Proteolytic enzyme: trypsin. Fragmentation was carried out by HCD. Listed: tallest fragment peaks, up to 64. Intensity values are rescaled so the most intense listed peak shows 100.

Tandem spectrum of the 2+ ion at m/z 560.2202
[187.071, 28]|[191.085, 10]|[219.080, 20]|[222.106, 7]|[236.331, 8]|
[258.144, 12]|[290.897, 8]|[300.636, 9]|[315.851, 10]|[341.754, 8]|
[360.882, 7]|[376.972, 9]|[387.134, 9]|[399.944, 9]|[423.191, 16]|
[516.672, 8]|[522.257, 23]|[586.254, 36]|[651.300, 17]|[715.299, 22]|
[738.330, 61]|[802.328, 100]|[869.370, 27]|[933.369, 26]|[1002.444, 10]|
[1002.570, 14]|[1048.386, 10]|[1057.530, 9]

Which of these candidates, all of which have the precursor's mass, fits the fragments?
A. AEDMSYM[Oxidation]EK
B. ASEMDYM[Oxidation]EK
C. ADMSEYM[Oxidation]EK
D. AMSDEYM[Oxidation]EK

Which one? C, ADMSEYM[Oxidation]EK. Matches (b and y ions) = 3 for A, 3 for B, 7 for C and 4 for D.

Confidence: 0.99
Interpreted peaks:
ion	m/z
y3	423.191
y4	586.254
y5	715.299
y6	802.328
y7	933.369
y8	1048.386
b2	187.071
y2-H2O	258.144
y4-CH4SO	522.257
y5-CH4SO	651.300
y6-CH4SO	738.330
y7-CH4SO	869.370
b4-H2O	387.134
internal MS-CO	191.085
internal MS	219.080